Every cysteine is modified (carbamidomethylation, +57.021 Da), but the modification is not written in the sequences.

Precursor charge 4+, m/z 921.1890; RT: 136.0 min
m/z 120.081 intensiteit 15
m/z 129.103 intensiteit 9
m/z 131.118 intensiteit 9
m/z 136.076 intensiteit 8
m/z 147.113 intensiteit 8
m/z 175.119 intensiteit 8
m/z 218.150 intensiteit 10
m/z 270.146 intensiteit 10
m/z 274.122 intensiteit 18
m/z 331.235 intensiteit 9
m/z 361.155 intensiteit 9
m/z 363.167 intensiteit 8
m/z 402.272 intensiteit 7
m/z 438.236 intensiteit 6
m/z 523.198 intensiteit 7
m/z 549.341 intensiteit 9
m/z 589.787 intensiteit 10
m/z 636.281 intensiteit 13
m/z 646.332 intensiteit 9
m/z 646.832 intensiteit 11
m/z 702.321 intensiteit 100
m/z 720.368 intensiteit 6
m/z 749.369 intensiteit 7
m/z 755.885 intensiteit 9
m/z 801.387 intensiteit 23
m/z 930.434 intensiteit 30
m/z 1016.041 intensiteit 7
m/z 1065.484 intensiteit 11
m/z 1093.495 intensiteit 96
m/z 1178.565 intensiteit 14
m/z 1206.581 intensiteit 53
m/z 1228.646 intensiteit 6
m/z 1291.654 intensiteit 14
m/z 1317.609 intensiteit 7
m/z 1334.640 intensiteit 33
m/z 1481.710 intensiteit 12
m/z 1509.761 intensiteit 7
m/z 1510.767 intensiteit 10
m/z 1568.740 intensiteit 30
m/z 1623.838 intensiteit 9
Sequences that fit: {"DTCAFHEQPELQKKQLCSFQIYEVPWEDR": "90%"}
Molecular formula: C163H241N43O51S2
Theoretical neutral mass: 3680.7028 Da
Cleavages seen: 9 of 28
Protein match: Cystatin-SA (CST2, P09228)
Location: 102-130
Taxon: Homo sapiens
Assigned peaks: immonium F (120.08), immonium Y (136.08), y1 (175.12), internal LC (274.12), internal LCS (361.16), internal SFQ (363.17), internal CSFQ (523.20), y5 (702.32), y6 (801.39), y7 (930.43), y8 (1093.50), y9 (1206.58), y10-NH3 (1317.61), y10 (1334.64), y11 (1481.71), y12 (1568.74)

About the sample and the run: Material from Homo sapiens was analysed. Sample details: material: stimulated saliva; extract: LysC and trypsin digest; method: nano-LC C18 reversed phase, Q Exactive HF, top12 DDA HCD. Fragmentation by HCD.